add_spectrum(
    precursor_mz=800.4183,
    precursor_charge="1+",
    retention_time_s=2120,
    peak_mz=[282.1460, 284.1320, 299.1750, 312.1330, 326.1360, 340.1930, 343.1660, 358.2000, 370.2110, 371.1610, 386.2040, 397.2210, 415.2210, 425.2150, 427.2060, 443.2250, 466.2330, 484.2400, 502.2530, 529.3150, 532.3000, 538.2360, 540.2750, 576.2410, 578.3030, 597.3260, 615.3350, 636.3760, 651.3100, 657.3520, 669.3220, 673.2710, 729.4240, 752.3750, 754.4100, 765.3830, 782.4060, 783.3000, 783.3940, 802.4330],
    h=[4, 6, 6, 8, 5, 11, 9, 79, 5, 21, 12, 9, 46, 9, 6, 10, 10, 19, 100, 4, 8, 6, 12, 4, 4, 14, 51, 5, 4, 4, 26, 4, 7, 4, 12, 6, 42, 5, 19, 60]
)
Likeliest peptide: GQISGPEI
Confidence: near certain, 99%
Competing matches: nothing close
Elemental formula: C34H57N9O13
Precursor error: +4.3 ppm
Matched intensity: 71%
Bond coverage: 6 of 7
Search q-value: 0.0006
Protein match: Neuroblast differentiation-associated protein AHNAK (AHNAK, Q09666)
Protein positions: 5516-5523
Precursor neutral mass: 799.411 Da
Identified fragments: {"502.2530": "y5", "358.2000": "y3", "615.3350": "y6", "415.2210": "y4", "782.4060": "precursor-H2O", "669.3220": "b7", "371.1610": "SGPE internal", "783.3940": "precursor-NH3", "484.2400": "y5-H2O", "597.3260": "y6-H2O", "540.2750": "b6", "386.2040": "b4", "340.1930": "y3-H2O", "443.2250": "b5", "425.2150": "b5-H2O", "299.1750": "b3", "651.3100": "b7-H2O"}

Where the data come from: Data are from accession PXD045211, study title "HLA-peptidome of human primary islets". Species: Homo sapiens. The peptides went into the measurement without being digested by a protease. The measurements were made on timsTOF SCP.